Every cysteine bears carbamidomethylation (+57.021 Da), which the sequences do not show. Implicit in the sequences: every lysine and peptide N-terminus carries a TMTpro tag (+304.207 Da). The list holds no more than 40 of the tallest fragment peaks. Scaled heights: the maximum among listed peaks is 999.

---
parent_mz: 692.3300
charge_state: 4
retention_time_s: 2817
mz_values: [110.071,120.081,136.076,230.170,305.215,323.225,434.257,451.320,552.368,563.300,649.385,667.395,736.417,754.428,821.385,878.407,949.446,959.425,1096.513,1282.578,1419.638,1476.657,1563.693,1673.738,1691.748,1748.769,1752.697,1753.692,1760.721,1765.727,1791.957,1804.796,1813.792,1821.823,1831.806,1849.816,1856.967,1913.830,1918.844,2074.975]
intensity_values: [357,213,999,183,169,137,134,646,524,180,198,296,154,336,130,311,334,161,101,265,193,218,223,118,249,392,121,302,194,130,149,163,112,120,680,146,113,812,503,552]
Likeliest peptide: EEEEGAFGEHGSQGTYSDTK
Confidence: 99%
Modified residues: only the fixed ones | Mass error: -0.2 ppm | Share of listed intensity explained: 73% | Cleavages seen: 18 of 19 | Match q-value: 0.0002 | Source protein: Microtubule-associated protein 2 (Map2, P15146) | Residues: 52-71 | Species: Rattus norvegicus | Measured neutral mass: 2765.291 Da
Peaks accounted for:
* 110.071 = imm. H
* 120.081 = imm. F
* 136.076 = imm. Y
* 305.215 = tag ion
* 434.257 = b1
* 451.320 = y1
* 552.368 = y2
* 563.300 = b2
* 649.385 = y3-H2O
* 667.395 = y3
* 736.417 = y4-H2O
* 754.428 = y4
* 821.385 = b4
* 878.407 = b5
* 949.446 = b6
* 1096.513 = b7
* 1282.578 = b9
* 1419.638 = b10
* 1476.657 = b11
* 1563.693 = b12
* 1673.738 = b13-H2O
* 1691.748 = b13
* 1748.769 = b14
* 1821.823 = a15
* 1831.806 = b15-H2O
* 1849.816 = b15
* 2074.975 = y17

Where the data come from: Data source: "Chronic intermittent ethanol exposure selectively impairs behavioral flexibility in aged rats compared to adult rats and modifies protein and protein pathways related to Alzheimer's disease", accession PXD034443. Sample species: Rattus norvegicus. Recorded for this sample: material: hippocampus; time: young adult (8 weeks old at start); tmt mix: ethanol gavage and water gavage rats; fraction: 3. The proteins were cleaved with trypsin. MS used: Q Exactive HF.